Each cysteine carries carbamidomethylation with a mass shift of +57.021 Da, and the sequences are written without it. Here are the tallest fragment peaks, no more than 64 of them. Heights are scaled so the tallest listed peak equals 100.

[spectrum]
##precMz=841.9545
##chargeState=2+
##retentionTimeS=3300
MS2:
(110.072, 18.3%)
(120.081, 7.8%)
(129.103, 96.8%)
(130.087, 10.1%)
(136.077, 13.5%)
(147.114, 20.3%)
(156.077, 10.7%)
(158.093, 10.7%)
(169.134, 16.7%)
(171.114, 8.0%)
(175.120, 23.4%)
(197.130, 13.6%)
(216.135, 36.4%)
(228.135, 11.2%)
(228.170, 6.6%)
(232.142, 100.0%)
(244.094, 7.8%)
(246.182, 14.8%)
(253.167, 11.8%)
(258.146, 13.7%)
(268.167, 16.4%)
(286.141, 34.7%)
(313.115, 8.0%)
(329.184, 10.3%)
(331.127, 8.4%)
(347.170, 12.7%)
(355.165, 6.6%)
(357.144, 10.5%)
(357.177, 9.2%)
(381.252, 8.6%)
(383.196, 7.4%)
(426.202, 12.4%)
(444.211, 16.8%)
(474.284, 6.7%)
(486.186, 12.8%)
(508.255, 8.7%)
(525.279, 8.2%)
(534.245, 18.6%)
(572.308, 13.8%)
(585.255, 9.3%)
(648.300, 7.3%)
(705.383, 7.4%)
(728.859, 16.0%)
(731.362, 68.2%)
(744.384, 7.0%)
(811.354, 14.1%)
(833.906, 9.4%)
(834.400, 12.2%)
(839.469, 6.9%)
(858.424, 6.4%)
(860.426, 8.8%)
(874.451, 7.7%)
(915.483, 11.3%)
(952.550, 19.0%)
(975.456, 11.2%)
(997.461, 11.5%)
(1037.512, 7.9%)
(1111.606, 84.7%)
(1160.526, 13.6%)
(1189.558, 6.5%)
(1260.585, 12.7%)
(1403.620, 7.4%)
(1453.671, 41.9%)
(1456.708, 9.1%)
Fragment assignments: y1-H2O+ 129.10 | y1-NH3+ 130.09 | y1+ 147.11 | b2+ 171.11 | y2-H2O+ 228.17 | int GDA 244.09 | y2+ 246.18 | a3+ 258.15 | int PVA 268.17 | b3+ 286.14 | a4+ 329.18 | int GDAS 331.13 | int PSGD 357.14 | b4+ 357.18 | int PVAL 381.25 | b5-H2O+ 426.20 | b5+ 444.21 | int PSGDE 486.19 | b6+ 572.31 | int PSGDEV 585.26 | y7+ 731.36 | b9+ 839.47 | y9+ 915.48 | b10+ 952.55 | y11+ 1111.61
Candidate: LGDASKPVALPSGDEVK
Reliability: near certain, 99%
Other contenders: -
Modified residues: none
Chemical formula: C73H123N19O26
Theoretical neutral mass: 1681.8887 Da
Precursor mass error: +3.4 ppm
Matched intensity: 48%
Bond coverage: 10 of 16
Protein: Nucleoporin (CAALFM_CR00230WA, A0A1D8PRM4)
Protein positions: 56-72
Protein's organism: Candida albicans
Measured neutral mass: 1681.894 Da

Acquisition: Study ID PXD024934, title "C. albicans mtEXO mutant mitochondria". Sample source (organism): Candida albicans. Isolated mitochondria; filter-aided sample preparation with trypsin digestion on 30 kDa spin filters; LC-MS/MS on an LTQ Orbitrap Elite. Conditions of this sample: material: isolated mitochondria; extract: FASP trypsin digest. Proteolysis: trypsin. Acquired on LTQ Orbitrap Elite with HCD.